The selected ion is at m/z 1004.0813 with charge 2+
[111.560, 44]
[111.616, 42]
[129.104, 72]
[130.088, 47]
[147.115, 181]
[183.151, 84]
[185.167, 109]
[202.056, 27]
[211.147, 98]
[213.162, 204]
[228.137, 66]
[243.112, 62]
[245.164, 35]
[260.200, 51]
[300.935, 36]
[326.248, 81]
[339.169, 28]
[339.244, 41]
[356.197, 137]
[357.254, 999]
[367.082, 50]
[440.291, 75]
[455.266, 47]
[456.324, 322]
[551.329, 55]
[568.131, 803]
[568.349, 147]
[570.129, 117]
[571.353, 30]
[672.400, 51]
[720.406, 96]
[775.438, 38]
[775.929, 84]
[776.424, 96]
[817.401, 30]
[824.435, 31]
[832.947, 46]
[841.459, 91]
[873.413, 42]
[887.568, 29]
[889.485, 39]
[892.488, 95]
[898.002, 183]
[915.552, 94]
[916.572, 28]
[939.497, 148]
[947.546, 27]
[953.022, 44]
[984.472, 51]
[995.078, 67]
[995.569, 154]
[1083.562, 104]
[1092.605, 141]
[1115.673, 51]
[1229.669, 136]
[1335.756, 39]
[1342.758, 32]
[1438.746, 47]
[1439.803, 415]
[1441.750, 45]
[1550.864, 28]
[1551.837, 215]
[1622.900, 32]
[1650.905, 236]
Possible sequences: {"LVLNQPIHSLGYTDVPLK": "99%"}
PTMs: none; Formula: C93H151N23O26; Calculated mass: 2006.1201 Da; Precursor error: +13.9 ppm; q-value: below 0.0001; Precursor neutral mass: 2006.148 Da; Order not fixed by the main ion series: L1-V2, S9-L10, G11-Y12
Ions assigned: 147.115 y1, 260.200 y2, 357.254 y3, 456.324 y4, 571.353 y5, 672.400 y6, 892.488 y8, 1092.605 y10, 1229.669 y11, 1342.758 y12, 1439.803 y13, 720.406 y13 2+, 841.459 y15 2+, 898.002 y16 2+, 213.162 b2, 326.248 b3, 440.291 b4, 568.349 b5, 915.552 b8, 1115.673 b10, 1335.756 b12, 1551.837 b14, 776.424 b14 2+, 1650.905 b15, 129.104 y1-H2O, 130.088 y1-NH3, 339.244 y3-H2O, 775.438 y14-H2O 2+, 775.929 y14-NH3 2+, 832.947 y15-NH3 2+, 889.485 y16-NH3 2+, 551.329 b5-NH3, 185.167 a2, 1622.900 a15, 995.078 parent-H2O 2+, 995.569 parent-NH3 2+, 183.151 internal PI-CO, 211.147 internal PI, 228.137 internal LN, 243.112 internal NQ, 356.197 internal LNQ, 455.266 internal VLNQ

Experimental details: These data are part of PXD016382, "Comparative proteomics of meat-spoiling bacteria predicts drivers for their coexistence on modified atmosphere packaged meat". Recorded for this sample: material: bacterial cells; medium: meat simulation medium; time: exponential growth phase. Digested with trypsin. Acquisition: HCD on Q Exactive HF-X.